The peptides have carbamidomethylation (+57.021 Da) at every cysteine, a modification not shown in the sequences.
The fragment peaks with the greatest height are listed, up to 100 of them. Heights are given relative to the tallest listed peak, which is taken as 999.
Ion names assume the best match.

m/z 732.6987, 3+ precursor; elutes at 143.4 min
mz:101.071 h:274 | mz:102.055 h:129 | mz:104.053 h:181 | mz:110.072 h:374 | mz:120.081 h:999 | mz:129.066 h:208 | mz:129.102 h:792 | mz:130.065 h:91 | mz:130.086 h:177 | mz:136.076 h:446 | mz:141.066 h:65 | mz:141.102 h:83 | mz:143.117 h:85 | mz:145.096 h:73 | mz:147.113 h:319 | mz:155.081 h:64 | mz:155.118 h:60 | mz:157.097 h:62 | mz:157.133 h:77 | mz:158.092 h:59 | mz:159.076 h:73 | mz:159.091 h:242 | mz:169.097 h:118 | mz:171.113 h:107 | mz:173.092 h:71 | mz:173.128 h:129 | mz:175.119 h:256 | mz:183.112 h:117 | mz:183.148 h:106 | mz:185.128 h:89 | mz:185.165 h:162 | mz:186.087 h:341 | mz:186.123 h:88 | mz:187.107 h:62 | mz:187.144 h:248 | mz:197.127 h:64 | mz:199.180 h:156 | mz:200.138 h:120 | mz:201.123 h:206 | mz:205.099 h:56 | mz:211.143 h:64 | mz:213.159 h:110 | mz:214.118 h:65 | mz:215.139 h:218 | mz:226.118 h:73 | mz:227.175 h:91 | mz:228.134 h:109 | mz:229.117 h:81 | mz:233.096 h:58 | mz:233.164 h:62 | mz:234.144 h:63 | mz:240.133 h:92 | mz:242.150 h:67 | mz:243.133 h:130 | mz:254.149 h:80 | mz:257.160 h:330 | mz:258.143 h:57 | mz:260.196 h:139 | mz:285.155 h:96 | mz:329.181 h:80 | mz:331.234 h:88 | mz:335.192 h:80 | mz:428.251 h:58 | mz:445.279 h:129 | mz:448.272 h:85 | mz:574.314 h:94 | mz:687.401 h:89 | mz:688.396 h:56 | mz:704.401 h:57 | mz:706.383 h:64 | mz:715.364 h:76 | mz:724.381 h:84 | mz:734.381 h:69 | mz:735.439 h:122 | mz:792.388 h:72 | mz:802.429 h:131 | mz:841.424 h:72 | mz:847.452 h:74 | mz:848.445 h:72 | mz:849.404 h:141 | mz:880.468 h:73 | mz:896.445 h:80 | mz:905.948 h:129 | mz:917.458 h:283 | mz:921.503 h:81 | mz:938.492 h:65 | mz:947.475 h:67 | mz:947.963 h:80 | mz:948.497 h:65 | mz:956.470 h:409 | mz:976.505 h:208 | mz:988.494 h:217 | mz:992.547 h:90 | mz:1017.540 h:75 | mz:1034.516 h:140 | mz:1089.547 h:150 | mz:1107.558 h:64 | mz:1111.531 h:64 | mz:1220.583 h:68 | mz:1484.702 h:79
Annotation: y1 +K 147.113 | y2 +L 260.196 | y3 +A 331.234 | y4 +N 445.279 | y5 +E 574.314 | y6 +L 687.401 | y7 +D 802.429 | y8 +D 917.458 | y9 +A 988.494 | y10 +T 1089.547 | y11 +M 1220.583 | y13 +LE(na) 1484.702 | y14^2+ +V 792.388 | y15^2+ +N 849.404 | y16^2+ +L 905.948 | y17^2+ +T 956.470 | y19^2+ +GV 1034.516 | b2 +GA 129.066 | b3 +G 186.087 | b4 +V 285.155 | b10 976.505 | b11 +M 1107.558 | y1-H2O 129.102 | y1-NH3 130.086 | y4-NH3 428.251 | y17-NH3^2+ 947.963 | a2 101.071 | a3 158.092 | a4 257.160 | internal-AGV 228.134 | internal-GVT-H2O 240.133 | internal-GVT 258.143 | internal-TLN 329.181 | imm(E) 102.055 | imm(M) 104.053
Rank 1: GAGVTLNVLEMTADDLENALK with a sodium ion in place of a proton (+21.982 Da) (unlocalised)
Estimated confidence: highly likely

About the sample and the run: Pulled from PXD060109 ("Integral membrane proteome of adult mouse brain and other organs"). Sample: Mus musculus. Experimental condition: genotype: wild type; material: lung; extract: integral membrane fraction (carbonate-extracted); time: adult. Peptides were produced with trypsin as the protease.